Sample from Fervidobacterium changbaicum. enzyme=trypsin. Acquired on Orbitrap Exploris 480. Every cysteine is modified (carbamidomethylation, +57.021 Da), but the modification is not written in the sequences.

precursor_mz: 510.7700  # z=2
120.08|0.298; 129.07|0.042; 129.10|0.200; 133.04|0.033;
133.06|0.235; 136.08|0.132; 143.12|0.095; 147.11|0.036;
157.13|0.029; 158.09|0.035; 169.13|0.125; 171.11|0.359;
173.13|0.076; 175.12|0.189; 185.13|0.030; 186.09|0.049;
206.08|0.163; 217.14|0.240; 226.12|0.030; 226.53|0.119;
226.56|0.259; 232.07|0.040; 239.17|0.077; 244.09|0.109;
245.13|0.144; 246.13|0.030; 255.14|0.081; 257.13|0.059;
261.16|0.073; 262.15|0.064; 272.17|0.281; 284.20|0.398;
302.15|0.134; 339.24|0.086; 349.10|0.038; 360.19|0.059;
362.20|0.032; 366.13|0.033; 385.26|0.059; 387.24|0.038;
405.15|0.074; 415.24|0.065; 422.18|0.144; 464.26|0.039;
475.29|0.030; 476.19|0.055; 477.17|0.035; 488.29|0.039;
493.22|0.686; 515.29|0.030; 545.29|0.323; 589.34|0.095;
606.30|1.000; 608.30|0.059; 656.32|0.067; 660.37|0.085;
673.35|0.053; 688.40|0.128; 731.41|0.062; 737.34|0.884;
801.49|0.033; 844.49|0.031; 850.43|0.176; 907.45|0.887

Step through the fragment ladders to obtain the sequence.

Since the precursor at m/z 510.7700 has charge 2+, its neutral mass is 1019.525 Da.

We read the y series from the C-terminus, starting from water plus a proton (19.018):
y1 175.12: +156.10 = R
y2 262.15: +87.03 = S
y3 422.18: +160.03 = C(+57.02)
y4 493.22: +71.04 = A
y5 606.30: +113.08 = L/I
y6 737.34: +131.04 = M
y7 850.43: +113.09 = L/I
y8 907.45: +57.02 = G
Beyond the last y ion, up to the whole peptide (MH+): 113.08 = L/I

b ladder, read from the N-terminal end, beginning with a proton (1.007):
b2 171.11: +170.10 = a gap that fits A + V, or G + L/I (order open)
b3 284.20: +113.09 = L/I
b4 415.24: +131.04 = M

The peptide in the match is IGLMIACSR, at 1019.526 Da by calculation. These steps cannot tell L from I.

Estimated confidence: confident
Identified fragments: 133.04 -> imm C(cam) | 143.12 -> a2 | 157.13 -> internal-IA-28 | 158.09 -> y1-17 | 171.11 -> b2 | 175.12 -> y1 | 185.13 -> internal-IA | 217.14 -> internal-LM-28 | 232.07 -> internal-AC | 245.13 -> internal-LM | 262.15 -> y2 | 284.20 -> b3 | 302.15 -> internal-GLM | 387.24 -> a4 | 405.15 -> y3-17 | 415.24 -> b4 | 422.18 -> y3 | 476.19 -> y4-17 | 493.22 -> y4 | 606.30 -> y5 | 737.34 -> y6 | 850.43 -> y7 | 907.45 -> y8